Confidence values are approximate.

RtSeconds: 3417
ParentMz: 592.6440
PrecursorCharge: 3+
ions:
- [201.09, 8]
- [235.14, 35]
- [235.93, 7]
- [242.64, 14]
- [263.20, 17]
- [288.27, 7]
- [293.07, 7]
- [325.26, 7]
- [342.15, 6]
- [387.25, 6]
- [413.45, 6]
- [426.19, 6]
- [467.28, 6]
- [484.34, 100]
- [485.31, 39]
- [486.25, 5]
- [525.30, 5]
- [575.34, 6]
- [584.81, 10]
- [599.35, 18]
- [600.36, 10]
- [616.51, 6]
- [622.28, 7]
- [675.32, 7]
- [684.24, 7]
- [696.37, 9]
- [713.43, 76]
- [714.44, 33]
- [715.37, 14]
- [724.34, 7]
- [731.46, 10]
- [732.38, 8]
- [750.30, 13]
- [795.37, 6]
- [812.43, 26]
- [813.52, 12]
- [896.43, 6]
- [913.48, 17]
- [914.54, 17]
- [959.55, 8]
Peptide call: VYEETAGLTVNDPVLR
Est. probability: 99%
Molecular formula: C78H126N20O27; Theoretical neutral mass: 1774.9101 Da; Matched intensity: 73%; Bonds covered: 10 of 15; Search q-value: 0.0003; Species: Arabidopsis thaliana; Stretches of unproven order: V1-Y2, E3-T5, A6-G7, L15-R16
Ions assigned: 484.34 -> y4, 713.43 -> y6, 485.31 -> y4 isotope, 235.14 -> a2, 714.44 -> y6 isotope, 812.43 -> y7, 599.35 -> y5, 913.48 -> y8, 263.20 -> b2, 242.64 -> y4++, 750.30 -> b7, 813.52 -> y7 isotope, 696.37 -> y6-NH3, 288.27 -> y2, 675.32 -> b6-H2O, 622.28 -> b5, 795.37 -> y7-NH3, 467.28 -> y4-NH3, 387.25 -> y3

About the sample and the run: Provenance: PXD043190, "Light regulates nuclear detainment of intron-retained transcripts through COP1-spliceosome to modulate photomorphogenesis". The sample was taken from Arabidopsis thaliana. Sample conditions: genotype: DCS5 overexpression (YFP tag); treatment: immunoprecipitation bait DCS5 (YFP tag). Proteolysis was carried out with trypsin. How were the spectra acquired? On Orbitrap Fusion, using HCD. Fragments were measured at unit resolution, so match them within 0.5 m/z.